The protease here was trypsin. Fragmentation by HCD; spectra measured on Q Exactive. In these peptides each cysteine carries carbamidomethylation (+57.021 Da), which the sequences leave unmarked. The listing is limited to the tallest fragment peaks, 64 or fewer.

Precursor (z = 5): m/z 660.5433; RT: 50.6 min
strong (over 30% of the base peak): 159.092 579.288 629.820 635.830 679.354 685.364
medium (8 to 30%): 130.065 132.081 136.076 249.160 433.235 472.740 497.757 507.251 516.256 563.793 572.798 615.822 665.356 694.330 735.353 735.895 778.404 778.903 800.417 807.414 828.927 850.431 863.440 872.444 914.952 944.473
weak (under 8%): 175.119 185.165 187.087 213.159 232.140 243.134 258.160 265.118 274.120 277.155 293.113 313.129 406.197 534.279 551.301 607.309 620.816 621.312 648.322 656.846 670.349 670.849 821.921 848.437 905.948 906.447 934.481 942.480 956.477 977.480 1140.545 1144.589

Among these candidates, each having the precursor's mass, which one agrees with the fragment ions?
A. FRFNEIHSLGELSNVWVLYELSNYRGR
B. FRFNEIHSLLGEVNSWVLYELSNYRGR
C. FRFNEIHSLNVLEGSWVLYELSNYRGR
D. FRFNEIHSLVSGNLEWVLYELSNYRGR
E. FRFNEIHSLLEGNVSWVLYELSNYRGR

The answer is FRFNEIHSLNVLEGSWVLYELSNYRGR, option C.

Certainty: 0.99
Ion assignments: 175.119 (y1), 232.140 (y2), 551.301 (y4), 433.235 (y7++), 497.757 (y8++), 579.288 (y9++), 635.830 (y10++), 685.364 (y11++), 778.404 (y12++), 821.921 (y13++), 850.431 (y14++), 914.952 (y15++), 694.330 (b5), 807.414 (b6), 944.473 (b7), 472.740 (b7++), 516.256 (b8++), 1144.589 (b9), 572.798 (b9++), 629.820 (b10++), 679.354 (b11++), 735.895 (b12++), 800.417 (b13++), 828.927 (b14++), 872.444 (b15++), 534.279 (y4-NH3), 648.322 (y5-NH3), 735.353 (y6-NH3), 848.437 (y7-NH3), 977.480 (y8-NH3), 1140.545 (y9-NH3), 905.948 (y15-H2O++), 906.447 (y15-NH3++), 507.251 (b8-H2O++), 563.793 (b9-H2O++), 620.816 (b10-H2O++), 621.312 (b10-NH3++), 670.349 (b11-H2O++), 863.440 (b15-H2O++), 956.477 (b16-H2O++), 185.165 (internal VL-CO), 213.159 (internal VL), 243.134 (internal EI), 249.160 (internal LY-CO), 265.118 (internal YE-CO), 274.120 (internal SW), 277.155 (internal LY), 293.113 (internal YE), 406.197 (internal LYE), 136.076 (Y immonium), 159.092 (W immonium), 670.849 (b11-H2O++ 13C), 778.903 (y12++ 13C)